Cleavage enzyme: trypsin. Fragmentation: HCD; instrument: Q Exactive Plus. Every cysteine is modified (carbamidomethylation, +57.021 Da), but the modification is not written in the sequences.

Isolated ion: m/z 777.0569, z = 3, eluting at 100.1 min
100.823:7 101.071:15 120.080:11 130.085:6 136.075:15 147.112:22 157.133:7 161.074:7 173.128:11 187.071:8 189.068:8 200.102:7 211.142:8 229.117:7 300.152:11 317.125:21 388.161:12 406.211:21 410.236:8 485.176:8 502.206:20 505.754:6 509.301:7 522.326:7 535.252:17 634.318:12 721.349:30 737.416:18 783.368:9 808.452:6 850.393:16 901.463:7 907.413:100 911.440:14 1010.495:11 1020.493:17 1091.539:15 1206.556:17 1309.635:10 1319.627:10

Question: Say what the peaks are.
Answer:
| m/z | ion |
|---|---|
| 147.112 | y1 |
| 406.211 | y3 |
| 535.252 | y4 |
| 634.318 | y5 |
| 721.349 | y6 |
| 850.393 | y7 |
| 907.413 | y8 |
| 1020.493 | y9 |
| 1091.539 | y10 |
| 1206.556 | y11 |
| 1319.627 | y12 |
| 189.068 | b2 |
| 317.125 | b3 |
| 388.161 | b4 |
| 502.206 | b5 |
| 783.368 | b8 |
| 911.440 | b9 |
| 1010.495 | b10 |
| 1309.635 | b13 |
| 130.085 | y1-17 |
| 485.176 | b5-17 |
| 161.074 | a2 |
| 187.071 | internal DA |
| 200.102 | internal QA |
| 211.142 | internal PL |
| 229.117 | internal LD |
| 300.152 | internal LDA |
| 410.236 | internal PLAQ |
| 509.301 | internal PLAQV |
| 101.071 | imm Q |

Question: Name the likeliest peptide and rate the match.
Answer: GMQANPLAQVLDALGESVECVK, almost certain